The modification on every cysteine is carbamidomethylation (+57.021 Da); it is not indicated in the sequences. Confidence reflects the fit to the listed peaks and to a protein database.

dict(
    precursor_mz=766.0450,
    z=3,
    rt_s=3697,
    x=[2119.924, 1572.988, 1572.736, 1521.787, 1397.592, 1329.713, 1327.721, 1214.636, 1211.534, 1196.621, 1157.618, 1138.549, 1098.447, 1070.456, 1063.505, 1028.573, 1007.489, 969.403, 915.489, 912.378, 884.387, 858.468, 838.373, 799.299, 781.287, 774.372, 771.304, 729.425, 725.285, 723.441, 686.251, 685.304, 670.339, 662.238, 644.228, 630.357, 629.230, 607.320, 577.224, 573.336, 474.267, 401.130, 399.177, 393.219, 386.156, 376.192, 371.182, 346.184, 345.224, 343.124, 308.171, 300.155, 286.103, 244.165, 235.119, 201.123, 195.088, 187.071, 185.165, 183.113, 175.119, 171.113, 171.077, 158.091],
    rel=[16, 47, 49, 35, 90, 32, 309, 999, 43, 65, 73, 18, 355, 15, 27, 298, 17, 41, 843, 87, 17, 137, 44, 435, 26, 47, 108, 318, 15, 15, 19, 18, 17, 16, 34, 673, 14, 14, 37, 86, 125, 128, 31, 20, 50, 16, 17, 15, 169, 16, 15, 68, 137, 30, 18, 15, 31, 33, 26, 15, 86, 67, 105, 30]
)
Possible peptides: {"GLP(+15.99)GDDGFGHIGEIGEVGVEGLR": "65%", "other": "35%"}
Assigned peaks:
1214.636	y12
915.489	y9
630.357	y6
729.425	y7
1327.721	y13
1028.573	y10
345.224	y3
858.468	y8
286.103	int(P(+15.99)GD)
401.130	int(P(+15.99)GDD)
474.267	y4
171.077	int(P(+15.99)G)
175.119	y1
573.336	y5
1157.618	y11
300.155	int(IGE)
171.113	b2
1196.621	y12-H2O
969.403	b10
187.071	int(GE)
399.177	int(GFGH)
195.088	int(GH)
158.091	y1-NH3
1063.505	y21^2
308.171	int(GHI)

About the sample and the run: The sample was taken from Schistosoma mansoni. Sample conditions: material: esophageal fragment; time: adult, 45 days after mouse infection. The protease used was trypsin.